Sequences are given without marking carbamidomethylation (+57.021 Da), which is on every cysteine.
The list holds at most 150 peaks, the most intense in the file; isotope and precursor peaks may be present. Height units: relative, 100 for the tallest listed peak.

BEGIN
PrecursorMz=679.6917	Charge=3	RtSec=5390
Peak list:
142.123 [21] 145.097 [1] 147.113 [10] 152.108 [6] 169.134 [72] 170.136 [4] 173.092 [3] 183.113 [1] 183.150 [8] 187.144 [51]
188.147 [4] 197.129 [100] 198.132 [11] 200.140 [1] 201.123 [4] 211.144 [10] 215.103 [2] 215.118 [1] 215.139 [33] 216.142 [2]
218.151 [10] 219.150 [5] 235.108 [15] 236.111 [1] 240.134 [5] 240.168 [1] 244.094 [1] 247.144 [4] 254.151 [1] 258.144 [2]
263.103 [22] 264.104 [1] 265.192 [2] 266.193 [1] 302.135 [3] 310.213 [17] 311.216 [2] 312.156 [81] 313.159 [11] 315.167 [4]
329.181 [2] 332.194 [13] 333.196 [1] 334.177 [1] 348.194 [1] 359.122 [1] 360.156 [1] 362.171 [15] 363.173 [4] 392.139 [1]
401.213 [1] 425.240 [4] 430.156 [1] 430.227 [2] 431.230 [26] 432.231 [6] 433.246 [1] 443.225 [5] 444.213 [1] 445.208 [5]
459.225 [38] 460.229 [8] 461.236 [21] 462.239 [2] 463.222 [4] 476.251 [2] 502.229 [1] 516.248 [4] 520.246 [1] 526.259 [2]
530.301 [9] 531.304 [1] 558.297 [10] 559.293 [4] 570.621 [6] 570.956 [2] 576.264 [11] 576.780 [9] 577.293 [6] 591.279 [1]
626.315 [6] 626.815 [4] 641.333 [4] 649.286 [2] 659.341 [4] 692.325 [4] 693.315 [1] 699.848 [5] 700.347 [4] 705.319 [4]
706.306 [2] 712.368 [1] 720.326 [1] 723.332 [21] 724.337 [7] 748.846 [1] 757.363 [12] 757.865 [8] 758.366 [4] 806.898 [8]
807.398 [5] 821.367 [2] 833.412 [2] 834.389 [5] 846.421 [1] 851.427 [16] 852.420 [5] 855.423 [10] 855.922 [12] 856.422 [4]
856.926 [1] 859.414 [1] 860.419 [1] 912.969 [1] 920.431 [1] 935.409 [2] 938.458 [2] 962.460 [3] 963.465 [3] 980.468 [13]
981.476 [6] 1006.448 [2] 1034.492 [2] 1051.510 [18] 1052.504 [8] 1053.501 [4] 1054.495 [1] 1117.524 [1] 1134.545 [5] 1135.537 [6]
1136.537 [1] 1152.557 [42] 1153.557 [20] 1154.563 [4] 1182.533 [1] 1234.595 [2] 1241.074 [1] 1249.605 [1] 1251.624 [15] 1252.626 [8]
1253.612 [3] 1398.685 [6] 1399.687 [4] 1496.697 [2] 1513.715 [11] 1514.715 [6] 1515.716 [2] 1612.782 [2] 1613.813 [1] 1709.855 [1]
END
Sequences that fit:
- ITLPVDFVTAEKFDENAK [99%]
Modifications: none
Matched intensity: 79%
Bond coverage: 16 of 17
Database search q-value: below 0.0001
Source protein: Phosphoglycerate kinase (PGK1, A0ABI7VS88)
Residues: 280-297
Species: Felis catus
Order taken from the database: I1-T2
Peak assignments: y_1 +K = 147.113, y_2 +A = 218.151, y_3 +N = 332.194, y_4 +E = 461.236, y_5 +D = 576.264, y_6 +F = 723.332, y_6^2 = 362.171, y_7 +K = 851.427, y_8 +E = 980.468, y_9 +A = 1051.510, y_9^2 = 526.259, y_10 +T = 1152.557, y_10^2 = 576.780, y_11 +V = 1251.624, y_11^2 = 626.315, y_12 +F = 1398.685, y_12^2 = 699.848, y_13 +D = 1513.715, y_13^2 = 757.363, y_14 +V = 1612.782, y_14^2 = 806.898, y_15 +P = 1709.855, y_15^2 = 855.423, y_15^3 = 570.621, b_2 +IT = 215.139, y_2-H2O = 200.140, y_2-NH3 = 201.123, y_3-NH3 = 315.167, y_4-H2O = 443.225, y_4-NH3 = 444.213, y_6-H2O = 705.319, y_6-NH3 = 706.306, y_7-H2O = 833.412, y_8-H2O = 962.460, y_9-NH3 = 1034.492, y_10-H2O = 1134.545, y_10-NH3 = 1135.537, y_11-NH3 = 1234.595, y_13-NH3 = 1496.697, y_13-NH3^2 = 748.846, y_15-H2O^2 = 846.421, b_2-H2O = 197.129, b_3-H2O = 310.213, a_2 = 187.144, internal TA-CO = 145.097, internal TA = 173.092, internal LP-CO = 183.150, internal LP = 211.144, internal VD = 215.103, internal FV-CO = 219.150, internal DF-CO = 235.108, internal EK-H2O = 240.134, internal EN = 244.094, internal FV = 247.144, internal EK = 258.144, internal DF = 263.103, internal TAE = 302.135, internal PVD = 312.156, internal AEK = 329.181, internal FVT = 348.194, internal DEN = 359.122, internal LPVD = 425.240, internal DENA = 430.156, internal TAEK = 430.227, internal PVDF = 459.225, internal DFVT = 463.222, internal AEKF = 476.251, internal PVDFV = 558.297, internal PVDFVT = 659.341, a_2 iso1 = 188.147, b_2-H2O iso1 = 198.132, b_2 iso1 = 216.142, internal DF-CO iso1 = 236.111, internal DF iso1 = 264.104, b_3-H2O iso1 = 311.216, internal PVD iso1 = 313.159, y_3 iso1 = 333.196, internal PVDF iso1 = 460.229, y_4 iso1 = 462.239, y_15^3 iso1 = 570.956, y_11^2 iso1 = 626.815, y_12^2 iso1 = 700.347, y_6 iso1 = 724.337, y_13^2 iso1 = 757.865, y_13^2 iso2 = 758.366, y_14^2 iso1 = 807.398, y_15^2 iso1 = 855.922, y_15^2 iso2 = 856.422, y_15^2 iso3 = 856.926, y_8-H2O iso1 = 963.465, y_8 iso1 = 981.476, y_10-NH3 iso1 = 1136.537, y_10 iso1 = 1153.557, y_10 iso2 = 1154.563, y_11 iso1 = 1252.626, y_12 iso1 = 1399.687, y_13 iso1 = 1514.715, y_13 iso2 = 1515.716

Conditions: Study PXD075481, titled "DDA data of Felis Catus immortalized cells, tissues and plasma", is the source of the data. Organism of origin: Felis catus. Sample details: material: brain tissue; health: healthy. The peptides result from digestion with trypsin. Instrument = Q Exactive HF; fragmentation = HCD.